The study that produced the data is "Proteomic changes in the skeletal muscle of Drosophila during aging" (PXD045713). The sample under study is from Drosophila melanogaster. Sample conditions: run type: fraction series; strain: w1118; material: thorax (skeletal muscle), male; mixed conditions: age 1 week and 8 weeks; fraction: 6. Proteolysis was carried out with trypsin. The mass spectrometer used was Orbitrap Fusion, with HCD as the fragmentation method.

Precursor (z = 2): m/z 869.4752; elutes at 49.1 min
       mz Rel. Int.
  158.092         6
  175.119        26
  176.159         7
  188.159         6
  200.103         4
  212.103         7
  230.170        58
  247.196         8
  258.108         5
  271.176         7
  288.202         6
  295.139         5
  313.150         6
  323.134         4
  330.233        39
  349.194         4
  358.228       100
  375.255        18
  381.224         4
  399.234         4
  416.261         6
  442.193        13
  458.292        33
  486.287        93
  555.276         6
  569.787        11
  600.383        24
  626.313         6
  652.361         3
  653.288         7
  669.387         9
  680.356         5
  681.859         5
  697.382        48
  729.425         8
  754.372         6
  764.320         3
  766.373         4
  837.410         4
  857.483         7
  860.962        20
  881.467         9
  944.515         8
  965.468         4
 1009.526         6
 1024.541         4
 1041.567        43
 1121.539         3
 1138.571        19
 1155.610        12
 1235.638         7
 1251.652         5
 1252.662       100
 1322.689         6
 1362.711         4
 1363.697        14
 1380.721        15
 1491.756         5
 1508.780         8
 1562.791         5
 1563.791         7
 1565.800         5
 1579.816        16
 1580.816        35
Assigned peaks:
175.119  y1+
288.202  y2+
416.261  y3+
600.383  y5+
729.425  y6+
857.483  y7+
944.515  y8+
1041.567  y9+
1155.610  y10+
1252.662  y11+
1380.721  y12+
358.228  b1+
486.287  b2+
697.382  b4+
881.467  b6+
1009.526  b7+
1138.571  b8+
1251.652  b9+
1322.689  b10+
158.092  y1-NH3+
271.176  y2-NH3+
399.234  y3-NH3+
1024.541  y9-NH3+
1235.638  y11-NH3+
1362.711  y12-H2O+
1363.697  y12-NH3+
681.859  y12-H2O++
680.356  b4-NH3+
1121.539  b8-NH3+
330.233  a1+
458.292  a2+
669.387  a4+
860.962  parent-NH3++
200.103  internal-AQ
212.103  internal-PN
258.108  internal-QE
295.139  internal-PSQ-H2O
313.150  internal-PSQ
442.193  internal-PSQE
555.276  internal-PSQEL
626.313  internal-PSQELA
653.288  internal-PNPSQE
230.170  tag ion
Candidates: {"[TMT6plex]-QQPNPSQELAQIR": 0.99}
Mods: a TMT 6/10/11-plex tag on the N-terminus
Precursor error: -0.8 ppm
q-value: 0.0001
Neutral mass: 1736.936 Da